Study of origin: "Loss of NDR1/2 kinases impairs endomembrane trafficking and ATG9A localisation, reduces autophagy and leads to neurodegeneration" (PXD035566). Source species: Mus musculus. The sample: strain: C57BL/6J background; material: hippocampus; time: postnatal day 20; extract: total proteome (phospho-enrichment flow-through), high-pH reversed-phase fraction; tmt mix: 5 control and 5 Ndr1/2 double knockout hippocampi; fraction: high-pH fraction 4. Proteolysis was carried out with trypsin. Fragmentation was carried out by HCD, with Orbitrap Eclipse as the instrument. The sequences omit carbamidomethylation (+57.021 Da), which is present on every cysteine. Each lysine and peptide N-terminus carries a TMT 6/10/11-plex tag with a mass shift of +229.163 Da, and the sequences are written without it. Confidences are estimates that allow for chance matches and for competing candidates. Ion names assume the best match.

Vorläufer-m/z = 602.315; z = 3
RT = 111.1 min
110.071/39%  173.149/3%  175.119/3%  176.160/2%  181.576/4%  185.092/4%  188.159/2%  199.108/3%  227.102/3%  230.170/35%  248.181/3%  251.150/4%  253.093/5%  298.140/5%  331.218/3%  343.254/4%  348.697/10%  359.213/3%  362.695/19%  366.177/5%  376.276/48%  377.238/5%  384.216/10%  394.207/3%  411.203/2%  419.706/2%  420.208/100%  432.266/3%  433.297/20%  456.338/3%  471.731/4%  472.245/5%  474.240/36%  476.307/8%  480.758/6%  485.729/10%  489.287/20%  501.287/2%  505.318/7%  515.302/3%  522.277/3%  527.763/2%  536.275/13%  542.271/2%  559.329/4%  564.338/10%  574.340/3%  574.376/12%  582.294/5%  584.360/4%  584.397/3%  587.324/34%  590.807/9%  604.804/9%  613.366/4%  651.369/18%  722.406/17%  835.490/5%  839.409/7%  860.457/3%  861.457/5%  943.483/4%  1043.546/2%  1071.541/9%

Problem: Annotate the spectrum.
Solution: 376.276 (y1 +K), 433.297 (y2 +G), 564.338 (y3 +M), 651.369 (y4 +S), 722.406 (y5 +A), 835.490 (y6 +L), 359.213 (b1 +E), 474.240 (b2 +D), 587.324 (b3 +L), 362.695 (b4++ +H), 839.409 (b5 +D), 420.208 (b5++), 485.729 (b6++ +M), 542.271 (b7++ +L), 411.203 (b5-H2O++), 331.218 (a1), 559.329 (a3), 251.150 (int. LH), 253.093 (int. HD), 366.177 (int. DLH), 110.071 (imm H), 230.170 (tag ion)

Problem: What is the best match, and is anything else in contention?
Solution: EDLHDMLASMGK
Confidence: 99%
Competing matches: none

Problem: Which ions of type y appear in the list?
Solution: y1, y2, y3, y4, y5 and y6.

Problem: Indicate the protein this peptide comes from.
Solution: Myosin, light chain 12A, regulatory, non-sarcomeric (Myl12a, Q6ZWQ9), residues 52 to 63; number of other genes with the same peptide: 2.